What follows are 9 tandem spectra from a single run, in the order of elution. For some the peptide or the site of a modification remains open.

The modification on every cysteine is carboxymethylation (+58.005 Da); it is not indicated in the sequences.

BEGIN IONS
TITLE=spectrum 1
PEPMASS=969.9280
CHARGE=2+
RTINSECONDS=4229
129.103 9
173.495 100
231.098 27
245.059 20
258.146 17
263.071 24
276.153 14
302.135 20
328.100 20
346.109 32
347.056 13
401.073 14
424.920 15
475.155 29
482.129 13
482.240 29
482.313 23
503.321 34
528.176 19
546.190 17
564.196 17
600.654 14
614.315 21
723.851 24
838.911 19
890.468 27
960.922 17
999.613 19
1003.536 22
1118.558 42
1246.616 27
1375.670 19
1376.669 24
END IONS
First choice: CTTEAEQDIEEEKVEK (99%)
Matched intensity: 58%
Identified fragments: 1118.558 (y(9)); 503.321 (y(4)); 346.109 (b(3)-H2O); 475.155 (b(4)-H2O); 1246.616 (y(10)); 231.098 (TE internal); 263.071 (b(2)); 723.851 (y(12) 2+); 1376.669 (y(11) iso1); 1003.536 (y(8)); 302.135 (TEA internal); 245.059 (b(2)-H2O); 838.911 (y(14) 2+); 1375.670 (y(11)); 960.922 (p-H2O 2+); 546.190 (b(5)-H2O); 258.146 (y(2)-H2O); 564.196 (b(5)); 276.153 (y(2)); 129.103 (y(1)-H2O)

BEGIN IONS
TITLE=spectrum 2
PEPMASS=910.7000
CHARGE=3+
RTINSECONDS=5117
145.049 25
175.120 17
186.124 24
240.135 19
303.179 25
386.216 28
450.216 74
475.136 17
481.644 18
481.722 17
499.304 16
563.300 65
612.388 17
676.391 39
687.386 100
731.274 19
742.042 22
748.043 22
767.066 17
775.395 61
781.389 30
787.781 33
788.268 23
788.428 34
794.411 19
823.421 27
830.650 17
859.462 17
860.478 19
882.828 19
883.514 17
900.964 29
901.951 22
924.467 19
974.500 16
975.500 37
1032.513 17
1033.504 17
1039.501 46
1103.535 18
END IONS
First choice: QKDEDDEEEEDDDVDTM(ox)LIM(ox)QR (90%)
Matched intensity: 42%
Identified fragments: 450.216 (y(3)); 563.300 (y(4)); 1039.501 (y(8)); 676.391 (y(5)); 975.500 (y(8)-CH4SO); 386.216 (y(3)-CH4SO); 823.421 (y(6)); 303.179 (y(2)); 788.268 (b(13)-NH3 2+); 924.467 (y(7)); 240.135 (b(2)-NH3); 612.388 (y(5)-CH4SO); 475.136 (DEDD internal); 175.120 (y(1)); 499.304 (y(4)-CH4SO)

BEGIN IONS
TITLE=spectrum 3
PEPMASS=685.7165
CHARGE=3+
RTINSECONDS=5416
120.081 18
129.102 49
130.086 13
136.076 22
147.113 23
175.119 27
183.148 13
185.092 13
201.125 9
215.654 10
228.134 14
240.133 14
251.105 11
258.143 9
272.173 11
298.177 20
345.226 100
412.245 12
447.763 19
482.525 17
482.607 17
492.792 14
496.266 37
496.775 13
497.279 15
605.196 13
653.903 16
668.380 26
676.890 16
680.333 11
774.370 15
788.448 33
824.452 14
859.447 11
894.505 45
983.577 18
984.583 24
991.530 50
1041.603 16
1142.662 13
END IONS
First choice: VRPGSALAAAVAPPEPAEPVR (75%)
Identified fragments: 991.530 (y(9)); 894.505 (b(10)); 496.266 (y(9) 2+); 175.119 (y(1)); 668.380 (y(6)); 447.763 (b(10) 2+); 497.279 (b(5)); 412.245 (b(9) 2+)

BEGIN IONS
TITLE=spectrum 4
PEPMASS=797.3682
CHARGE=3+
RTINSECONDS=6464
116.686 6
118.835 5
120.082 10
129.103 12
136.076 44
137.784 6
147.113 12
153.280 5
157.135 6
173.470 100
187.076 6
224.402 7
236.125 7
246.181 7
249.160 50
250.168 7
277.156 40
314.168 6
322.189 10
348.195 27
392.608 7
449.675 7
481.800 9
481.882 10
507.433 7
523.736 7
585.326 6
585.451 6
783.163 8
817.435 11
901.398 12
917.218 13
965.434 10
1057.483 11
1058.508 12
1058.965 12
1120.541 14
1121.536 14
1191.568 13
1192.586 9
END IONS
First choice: YLALESM(ox)CTLASSEFSHEAVK (90%)
Matched intensity: 48%
Identified fragments: 249.160 (a(2)); 136.076 (Imm-Y); 277.156 (b(2)); 348.195 (b(3)); 1121.536 (y(10) iso1); 1120.541 (y(10)); 1191.568 (y(11)); 129.103 (y(1)-H2O); 147.113 (y(1)); 1057.483 (y(19) 2+); 817.435 (y(7)); 120.082 (Imm-F); 965.434 (y(17) 2+); 246.181 (y(2))

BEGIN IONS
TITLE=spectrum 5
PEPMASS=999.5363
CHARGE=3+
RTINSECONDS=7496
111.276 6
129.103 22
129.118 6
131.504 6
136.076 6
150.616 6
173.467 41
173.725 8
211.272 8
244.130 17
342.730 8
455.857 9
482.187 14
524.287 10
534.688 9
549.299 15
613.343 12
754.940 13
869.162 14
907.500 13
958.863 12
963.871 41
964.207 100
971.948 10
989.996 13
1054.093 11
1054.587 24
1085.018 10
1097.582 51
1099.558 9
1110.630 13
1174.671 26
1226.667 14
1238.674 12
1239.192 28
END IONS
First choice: SGVTAEKAPPPPPPPTLYVQLHGETTRR (50%)
Identified fragments: 1097.582 (y(9)); 244.130 (b(3)); 549.299 (y(9) 2+); 1226.667 (y(22) 2+); 136.076 (Imm-Y)

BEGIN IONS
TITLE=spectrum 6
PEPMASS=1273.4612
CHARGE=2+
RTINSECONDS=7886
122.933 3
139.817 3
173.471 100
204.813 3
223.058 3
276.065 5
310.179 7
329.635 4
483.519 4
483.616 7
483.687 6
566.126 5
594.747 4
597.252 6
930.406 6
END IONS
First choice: NCECLSCIDCGKDFWGDDYK (90%)
Matched intensity: 17%
Identified fragments: 310.179 (y(2)); 597.252 (y(5)); 930.406 (y(7)); 566.126 (b(4)); 276.065 (b(2))

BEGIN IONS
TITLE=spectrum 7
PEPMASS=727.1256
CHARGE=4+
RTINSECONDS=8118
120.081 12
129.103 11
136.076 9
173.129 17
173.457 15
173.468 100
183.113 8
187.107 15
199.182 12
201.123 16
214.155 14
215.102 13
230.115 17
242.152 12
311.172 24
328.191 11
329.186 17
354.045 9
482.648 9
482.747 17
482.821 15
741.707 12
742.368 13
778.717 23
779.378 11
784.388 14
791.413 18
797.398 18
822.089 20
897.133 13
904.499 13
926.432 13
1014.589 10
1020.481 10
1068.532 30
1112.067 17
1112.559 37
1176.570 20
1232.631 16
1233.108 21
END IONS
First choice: VTQILQSPAFREDLECLIQEQMKK (90%)
Matched intensity: 40%
Identified fragments: 1112.559 (y(18) 2+ iso1); 1068.532 (y(17) 2+); 311.172 (b(3)-H2O); 822.089 (y(20) 3+); 791.413 (y(6)); 329.186 (b(3)); 173.129 (a(2)); 1112.067 (y(18) 2+); 1232.631 (y(20) 2+); 201.123 (b(2)); 784.388 (y(19) 3+); 904.499 (y(7)); 120.081 (Imm-F); 741.707 (y(18) 3+); 129.103 (y(1)-H2O); 183.113 (b(2)-H2O)

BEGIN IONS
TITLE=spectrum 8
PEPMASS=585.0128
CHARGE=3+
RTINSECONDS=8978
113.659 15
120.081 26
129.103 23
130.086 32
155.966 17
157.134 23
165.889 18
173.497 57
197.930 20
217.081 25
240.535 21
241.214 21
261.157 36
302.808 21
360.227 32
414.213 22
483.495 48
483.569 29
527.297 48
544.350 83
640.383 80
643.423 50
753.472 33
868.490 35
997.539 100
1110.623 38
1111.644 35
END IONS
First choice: REQLLLDELVALVNK (99%)
Matched intensity: 62%
Identified fragments: 997.539 (b(8)); 544.350 (y(5)); 640.383 (b(5)); 643.423 (y(6)); 527.297 (b(4)); 1110.623 (b(9)); 261.157 (y(2)); 868.490 (b(7)); 753.472 (b(6)); 360.227 (y(3)); 130.086 (y(1)-NH3); 129.103 (y(1)-H2O); 414.213 (b(3))

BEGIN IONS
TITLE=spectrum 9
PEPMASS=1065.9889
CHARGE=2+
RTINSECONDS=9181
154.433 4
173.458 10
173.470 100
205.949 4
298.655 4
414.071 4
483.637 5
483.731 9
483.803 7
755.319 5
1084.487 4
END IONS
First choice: TAFDDAIAELDTLNEDSYK (60%)
Identified fragments: 755.319 (y(6)); 1084.487 (y(9))

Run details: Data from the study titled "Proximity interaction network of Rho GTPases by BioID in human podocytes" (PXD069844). The sample under study is from Homo sapiens. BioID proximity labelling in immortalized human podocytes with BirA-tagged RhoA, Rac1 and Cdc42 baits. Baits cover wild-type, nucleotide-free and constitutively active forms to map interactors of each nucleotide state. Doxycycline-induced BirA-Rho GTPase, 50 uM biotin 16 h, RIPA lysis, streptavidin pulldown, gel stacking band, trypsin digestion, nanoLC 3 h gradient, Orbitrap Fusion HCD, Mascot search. Sample details: material: immortalized podocytes, streptavidin pulldown; treatment: BioID bait Rac1; genotype: wild type. enzyme=trypsin. Instrument of acquisition: Orbitrap Fusion.